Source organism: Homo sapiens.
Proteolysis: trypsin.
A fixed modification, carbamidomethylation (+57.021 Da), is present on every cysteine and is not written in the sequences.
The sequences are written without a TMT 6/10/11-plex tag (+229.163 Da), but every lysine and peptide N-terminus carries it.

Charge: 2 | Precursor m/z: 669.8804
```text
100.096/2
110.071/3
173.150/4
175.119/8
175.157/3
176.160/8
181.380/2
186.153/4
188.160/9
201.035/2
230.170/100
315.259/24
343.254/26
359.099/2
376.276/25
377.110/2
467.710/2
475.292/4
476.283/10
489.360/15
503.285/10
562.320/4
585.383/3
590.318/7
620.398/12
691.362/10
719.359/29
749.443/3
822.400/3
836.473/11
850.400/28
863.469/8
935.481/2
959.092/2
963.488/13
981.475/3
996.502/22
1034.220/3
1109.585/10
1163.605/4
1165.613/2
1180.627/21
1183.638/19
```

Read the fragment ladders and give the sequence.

Neutral precursor mass: 1337.746 Da, from m/z 669.8804 at charge 2+.

y series | from C-terminus | start H2O + H+ (19.018):
y1 376.276: +357.258 = K(+229.16)
y2 489.360: +113.084 = L/I
y3 620.398: +131.038 = M
y4 749.443: +129.045 = E
y5 836.473: +87.030 = S
y6 996.502: +160.029 = C(+57.02)
From the last y ion to the whole peptide (MH+): 342.25 = L/I with the terminal +229.16

From the N-terminus, the b series, with one proton (1.007) as its origin:
b1 343.254: +342.247 = L/I with the terminal +229.16
b2 503.285: +160.031 = C(+57.02)
b3 590.318: +87.033 = S
b4 719.359: +129.041 = E
b5 850.400: +131.041 = M
b6 963.488: +113.088 = L/I
Spacing between the final b ion and MH+ minus water: 357.25 = K(+229.16)

So the match is LCSEMLK, and its mass works out to 1337.745 Da. These steps cannot tell L from I.

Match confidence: high
Fragment assignments:
  230.170 tag ion
  315.259 a1
  343.254 b1
  359.099 internal CSE-H2O
  376.276 y1
  377.110 internal CSE
  475.292 a2
  489.360 y2
  503.285 b2
  562.320 a3
  590.318 b3
  620.398 y3
  691.362 a4
  719.359 b4
  749.443 y4
  822.400 a5
  836.473 y5
  850.400 b5
  963.488 b6
  996.502 y6